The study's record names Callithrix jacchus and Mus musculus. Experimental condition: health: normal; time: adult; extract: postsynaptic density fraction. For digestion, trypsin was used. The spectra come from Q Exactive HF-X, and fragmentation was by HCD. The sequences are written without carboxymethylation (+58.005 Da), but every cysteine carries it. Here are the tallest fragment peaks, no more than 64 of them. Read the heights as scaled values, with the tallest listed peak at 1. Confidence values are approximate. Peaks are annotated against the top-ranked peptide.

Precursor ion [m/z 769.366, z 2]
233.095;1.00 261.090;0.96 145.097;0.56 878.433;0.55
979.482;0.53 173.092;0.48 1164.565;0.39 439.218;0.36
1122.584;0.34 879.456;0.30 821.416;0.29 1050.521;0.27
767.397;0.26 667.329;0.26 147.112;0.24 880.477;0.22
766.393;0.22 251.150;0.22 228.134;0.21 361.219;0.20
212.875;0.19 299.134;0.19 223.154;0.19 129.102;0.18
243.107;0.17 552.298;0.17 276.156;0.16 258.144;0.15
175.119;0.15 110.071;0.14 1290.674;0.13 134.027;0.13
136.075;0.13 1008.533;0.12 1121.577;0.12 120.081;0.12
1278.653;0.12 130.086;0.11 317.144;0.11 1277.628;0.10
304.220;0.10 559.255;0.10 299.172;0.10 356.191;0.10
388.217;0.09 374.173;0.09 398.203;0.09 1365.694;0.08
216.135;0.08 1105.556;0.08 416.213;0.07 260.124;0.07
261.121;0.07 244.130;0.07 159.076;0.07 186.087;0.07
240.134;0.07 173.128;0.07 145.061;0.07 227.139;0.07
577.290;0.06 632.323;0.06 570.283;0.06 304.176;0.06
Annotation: 175.119 y1 | 361.219 y3 | 577.290 y5 | 821.416 y7 | 878.433 y8 | 979.482 y9 | 1050.521 y10 | 1164.565 y11 | 1277.628 y12 | 261.090 b2 | 374.173 b3 | 559.255 b5 | 134.027 a1 | 233.095 a2 | 299.172 int(INA) | 120.081 Imm-F
Match: CVINATGPFTDSVR, probability 99%
PTMs: only the fixed ones | Chemical formula: C65H104N18O23S | Theoretical neutral mass: 1536.7242 Da | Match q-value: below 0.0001 | Protein match: Glycerol-3-phosphate dehydrogenase (GPD2, U3DE23) | Protein positions: 285-298
Probably co-isolated: TASGVNQLVDIYEK [z=2] - 147.112 y1 | 173.092 b2 | 260.124 b3 | 276.156 y2 | 317.144 b4 | 416.213 b5 | 439.218 y3 | 667.329 y5 | 766.393 y6 | 1121.577 y9